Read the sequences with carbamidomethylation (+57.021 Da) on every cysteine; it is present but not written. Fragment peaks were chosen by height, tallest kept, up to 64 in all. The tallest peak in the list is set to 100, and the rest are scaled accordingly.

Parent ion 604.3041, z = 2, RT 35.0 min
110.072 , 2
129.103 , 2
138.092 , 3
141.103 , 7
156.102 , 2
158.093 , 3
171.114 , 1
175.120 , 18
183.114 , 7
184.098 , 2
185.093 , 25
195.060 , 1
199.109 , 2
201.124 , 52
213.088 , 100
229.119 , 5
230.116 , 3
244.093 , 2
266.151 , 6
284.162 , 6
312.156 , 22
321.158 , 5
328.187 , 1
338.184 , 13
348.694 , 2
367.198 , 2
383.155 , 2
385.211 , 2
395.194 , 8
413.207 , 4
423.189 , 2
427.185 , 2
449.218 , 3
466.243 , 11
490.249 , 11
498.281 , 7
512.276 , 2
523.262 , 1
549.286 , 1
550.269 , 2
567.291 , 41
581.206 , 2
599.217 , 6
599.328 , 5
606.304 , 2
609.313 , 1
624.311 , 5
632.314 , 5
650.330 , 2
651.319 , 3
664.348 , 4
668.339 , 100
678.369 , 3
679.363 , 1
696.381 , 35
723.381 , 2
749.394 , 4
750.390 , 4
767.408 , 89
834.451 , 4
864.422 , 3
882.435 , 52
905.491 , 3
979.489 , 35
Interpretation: DLPDVTTQYR, firm, 99%
Chemical formula: C52H82N14O19
Calculated mass: 1206.5881 Da
Mass error: +4.6 ppm
Share of listed intensity explained: 80%
Source protein: Phospholipase B1, membrane-associated (PLB1, Q6P1J6)
Species: Homo sapiens
Precursor neutral mass: 1206.594 Da
Ions assigned: y1 at 175.120, y2 at 338.184, y3 at 466.243, y4 at 567.291, y5 at 668.339, y6 at 767.408, y7 at 882.435, y8 at 979.489, y8++ at 490.249, b2 at 229.119, y1-NH3 at 158.093, y2-NH3 at 321.158, y3-NH3 at 449.218, y4-H2O at 549.286, y4-NH3 at 550.269, y5-H2O at 650.330, y5-NH3 at 651.319, y6-H2O at 749.394, y7-H2O at 864.422, b4-H2O at 423.189, a2 at 201.124, PD-CO internal at 185.093, PD internal at 213.088, TQ internal at 230.116, PDV internal at 312.156, PDVT internal at 413.207

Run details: Biological source: Homo sapiens. Spectra were acquired by HCD fragmentation.